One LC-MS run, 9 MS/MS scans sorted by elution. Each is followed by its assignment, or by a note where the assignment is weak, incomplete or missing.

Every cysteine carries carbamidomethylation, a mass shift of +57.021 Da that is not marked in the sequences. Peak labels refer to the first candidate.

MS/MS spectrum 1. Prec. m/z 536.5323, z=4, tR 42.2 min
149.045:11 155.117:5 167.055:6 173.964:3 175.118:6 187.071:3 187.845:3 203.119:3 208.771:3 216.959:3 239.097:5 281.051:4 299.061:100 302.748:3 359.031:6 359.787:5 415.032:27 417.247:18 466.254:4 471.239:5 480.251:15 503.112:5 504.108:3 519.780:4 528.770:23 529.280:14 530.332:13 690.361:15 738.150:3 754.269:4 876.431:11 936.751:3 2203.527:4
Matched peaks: 175.118: y1+ | 417.247: y3+ | 471.239: b9-H2O++ | 480.251: b9++ | 519.780: b10-H2O++ | 528.770: b10++ | 530.332: y4+ | 690.361: y5+ | 876.431: y7+
Top candidate: SRGSKENLSPPLGECLLER selected as M+1, probability 90%
Molecular formula: C89H152N28O31S | Neutral mass: 2142.100 Da (M+1 peak)

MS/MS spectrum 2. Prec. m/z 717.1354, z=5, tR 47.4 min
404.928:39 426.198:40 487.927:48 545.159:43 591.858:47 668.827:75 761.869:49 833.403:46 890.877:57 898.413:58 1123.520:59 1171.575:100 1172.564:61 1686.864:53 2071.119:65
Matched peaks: 668.827: y10++ | 898.413: y14++ | 1123.520: y8+
Top candidate: TELTADCETKHLGQSLNCNANVYMRPWENK selected as M+2, probability 60%; or anything else, probability 40%
Neutral mass: 3580.641 Da (M+2 peak)

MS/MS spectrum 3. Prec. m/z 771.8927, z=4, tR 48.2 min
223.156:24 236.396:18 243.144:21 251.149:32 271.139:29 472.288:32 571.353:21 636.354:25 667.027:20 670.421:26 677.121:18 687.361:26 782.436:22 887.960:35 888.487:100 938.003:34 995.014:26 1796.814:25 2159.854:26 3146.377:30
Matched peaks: 223.156: a2+ | 251.149: b2+ | 472.288: y4+ | 571.353: y5+ | 636.354: b6+ | 670.421: y6+ | 887.960: y14++
Top candidate: HLGQSLNCNANVYMRPWENKVVPTVR selected as M+2, probability 30%; or HLGQSLNCNAN[+0.9840]VYMRPWENKVVPTVR selected as M+1, probability 15%; or HLGQSLNCNANVYMRPWEN[+0.9840]KVVPTVR selected as M+1, probability 15%; or anything else, probability 40%
Deamidation and a 13C precursor both add about 1 Da.
Neutral mass: 3083.542 Da (M+2 peak)

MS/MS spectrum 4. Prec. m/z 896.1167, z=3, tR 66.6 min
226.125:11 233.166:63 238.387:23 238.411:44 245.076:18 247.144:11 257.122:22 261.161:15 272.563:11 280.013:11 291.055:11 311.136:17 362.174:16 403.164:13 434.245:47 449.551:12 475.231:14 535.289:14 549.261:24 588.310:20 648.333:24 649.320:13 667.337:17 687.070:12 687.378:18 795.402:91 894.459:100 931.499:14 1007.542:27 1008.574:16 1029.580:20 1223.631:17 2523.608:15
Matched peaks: 233.166: a2+ | 245.076: int DE | 247.144: int VF | 257.122: int QQ | 261.161: b2+ | 403.164: int DVGM | 434.245: y3+ | 475.231: int FQQA | 535.289: b10-NH3++ | 549.261: y4+ | 588.310: b5+ | 648.333: y5+ | 687.378: b6+ | 795.402: y6+ | 894.459: y7+ | 1007.542: y8+ | 1029.580: b9+ | 1223.631: y10+
Top candidate: IFQQAVKDVGMDESEIVFVDWTK selected as M+2, probability 99%
Molecular formula: C122H186N28O38S | Neutral mass: 2685.328 Da (M+2 peak)

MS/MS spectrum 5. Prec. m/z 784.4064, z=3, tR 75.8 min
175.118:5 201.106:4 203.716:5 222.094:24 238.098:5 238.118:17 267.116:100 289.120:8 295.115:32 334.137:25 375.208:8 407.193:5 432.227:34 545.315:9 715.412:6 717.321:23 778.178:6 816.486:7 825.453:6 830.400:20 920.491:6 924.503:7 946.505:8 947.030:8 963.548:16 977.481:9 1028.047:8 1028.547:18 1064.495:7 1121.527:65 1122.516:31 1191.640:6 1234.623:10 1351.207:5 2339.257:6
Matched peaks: 267.116: a2+ | 295.115: b2+ | 375.208: y3+ | 407.193: int YSGV | 432.227: y4+ | 545.315: y5+ | 715.412: y7+ | 946.505: y18++ | 963.548: y9+ | 1028.047: y19++ | 1028.547: y19++ M+1 | 1191.640: y11+
Top candidate: MYYSGVDLTKDIFTGLIGPMK selected as M+2, probability 90%
Molecular formula: C108H169N23O31S2 | Neutral mass: 2350.197 Da (M+2 peak)

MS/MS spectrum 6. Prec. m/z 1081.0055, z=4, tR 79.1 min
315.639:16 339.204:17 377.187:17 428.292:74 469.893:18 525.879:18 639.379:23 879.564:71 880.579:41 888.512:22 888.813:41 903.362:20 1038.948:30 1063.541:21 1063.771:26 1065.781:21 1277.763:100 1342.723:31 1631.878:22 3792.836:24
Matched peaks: 339.204: int PLQ | 428.292: y4+ | 639.379: y12++ | 879.564: y8+ | 1277.763: y12+
Top candidate: KNSKFEECCYETTPMGIFMCSYFMPTAEPLQLPAIK selected as M+2, probability 45%; or KN[+0.9840]SKFEECCYETTPMGIFMCSYFMPTAEPLQLPAIK selected as M+1, probability 15%; or anything else, probability 40%
Deamidation and a 13C precursor both add about 1 Da.
Neutral mass: 4319.993 Da (M+2 peak)

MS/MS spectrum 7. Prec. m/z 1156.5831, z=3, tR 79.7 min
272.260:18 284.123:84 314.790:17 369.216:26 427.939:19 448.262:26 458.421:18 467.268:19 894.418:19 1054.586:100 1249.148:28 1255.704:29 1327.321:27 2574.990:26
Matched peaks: 448.262: b4+ | 1054.586: y9+ | 1249.148: y23++
Top candidate: GKYVVCFDPLDGSSNIDCLASIGTIFGIYRK selected as M+2, probability 60%; or anything else, probability 40%
Neutral mass: 3466.727 Da (M+2 peak)

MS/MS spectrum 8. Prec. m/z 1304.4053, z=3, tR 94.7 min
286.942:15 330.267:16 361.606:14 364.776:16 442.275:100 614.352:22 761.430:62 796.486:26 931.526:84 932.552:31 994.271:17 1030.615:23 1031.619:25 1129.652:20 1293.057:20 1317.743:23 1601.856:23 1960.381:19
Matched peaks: 442.275: y4+ | 614.352: y6+ | 761.430: y7+ | 796.486: b8+ | 931.526: y9+ | 1030.615: y10+ | 1031.619: y10+ M+1 | 1129.652: y11+ | 1317.743: y13+
Top candidate: VLTALQAVQGLLVTQGGSSSQTPLLQSTVVGLFTAPGLR selected as M+3, probability 60%; or anything else, probability 40%
Neutral mass: 3910.194 Da (M+3 peak)

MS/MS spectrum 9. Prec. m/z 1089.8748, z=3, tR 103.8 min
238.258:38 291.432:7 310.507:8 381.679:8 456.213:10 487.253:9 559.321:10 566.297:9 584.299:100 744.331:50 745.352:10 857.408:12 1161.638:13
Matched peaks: 487.253: y4+ | 566.297: y5-H2O+ | 584.299: y5+ | 744.331: y6+ | 857.408: y7+
Top candidate: ALIDMYTEGILDLTEMIM[+15.9949]QLVICPPDQK selected as M+1, probability 25%; or ALIDMYTEGILDLTEM[+15.9949]IMQLVICPPDQK selected as M+1, probability 15%; or ALIDM[+15.9949]YTEGILDLTEMIMQLVICPPDQK selected as M+1, probability 15%; or anything else, probability 45%
The site of the modification is ambiguous.
Neutral mass: 3266.603 Da (M+1 peak)

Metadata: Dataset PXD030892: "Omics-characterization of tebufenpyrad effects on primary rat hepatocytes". This one is from Rattus norvegicus. Cells lysed in IP lysis buffer; media proteins acetone-precipitated; urea denaturation, TCEP reduction, iodoacetamide alkylation, trypsin digestion, C18 tip desalting; LC-MS/MS on Q Exactive. Enzyme: trypsin. Note that the instrument was Q Exactive.